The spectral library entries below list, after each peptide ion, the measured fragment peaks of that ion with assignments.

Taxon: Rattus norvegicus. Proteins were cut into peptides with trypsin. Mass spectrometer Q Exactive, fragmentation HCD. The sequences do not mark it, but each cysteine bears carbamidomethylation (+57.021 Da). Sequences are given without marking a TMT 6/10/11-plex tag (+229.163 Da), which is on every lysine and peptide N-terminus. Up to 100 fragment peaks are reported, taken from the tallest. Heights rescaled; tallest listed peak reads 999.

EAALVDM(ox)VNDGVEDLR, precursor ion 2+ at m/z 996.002
288.203 999 "y2"
964.001 811 "precursor-CH4SO++"
688.361 592 "y6"
501.286 440 "b3"
828.466 378 "b6"
614.370 370 "b4"
359.212 274 "b1"
713.438 232 "b5"
430.249 230 "b2"
1099.536 217 "y10-CH4SO"
175.119 215 "y1"
230.170 209 "tag ion"
1239.639 131 "b10-CH4SO"
331.218 126 "a1"
1772.878 126
1214.563 123 "y11-CH4SO"
1639.800 100 "b14-CH4SO"
229.118 99 "int VE"
201.123 99 "int VE-CO"
1205.609 94
911.502 89 "b7-CH4SO"
403.230 87 "y3"
1568.789 84 "y15-CH4SO"
1771.880 83
1313.630 82 "y12-CH4SO"
1426.716 76 "y13-CH4SO"
651.402 70
955.490 68
473.292 68 "a3"
402.254 68 "a2"
800.471 60 "a6"
857.400 58
504.334 55
1497.751 55 "y14-CH4SO"
358.160 53 "int EDL"
1010.574 51 "b8-CH4SO"
685.444 51 "a5"
1016.497 50 "y9"
271.176 50 "y2-NH3"
942.978 49
376.275 48
586.375 48 "a4"
954.995 47
560.219 44
173.149 44
1318.694 44
158.092 41 "y1-NH3"
988.489 40
1770.872 39
956.561 37
788.461 36
975.500 35 "b7"
917.431 34 "y8"
332.108 34
932.517 31
107.108 29
928.484 29
1033.560 29
107.112 29
314.098 29
1296.663 28 "b11-CH4SO"
986.995 26 "precursor-H2O++"
1303.640 26 "b10"
542.212 26
1697.844 25
1163.536 23 "y10"
845.479 23
1124.617 22 "b9-CH4SO"
900.406 22 "y8-NH3"
156.113 22
186.153 21
229.129 21
671.335 20 "y6-NH3"
1754.861 20
1074.567 20 "b8"
803.387 19 "y7"
928.973 19
386.203 18 "y3-NH3"
756.480 18
245.076 18 "int ED"
1148.592 18
1042.475 18
110.071 17
427.183 17
517.284 16
603.308 16
357.224 16
1377.633 16 "y12"
112.087 16 "imm R-NH3"
505.789 16
532.274 15 "y4"
1490.708 15 "y13"
230.077 15 "int ND"
1836.874 15
157.097 15 "int GV"
248.180 14
399.698 14
1395.727 14 "b12-CH4SO"
287.098 14 "int NDG"
457.240 14
Confidence: secure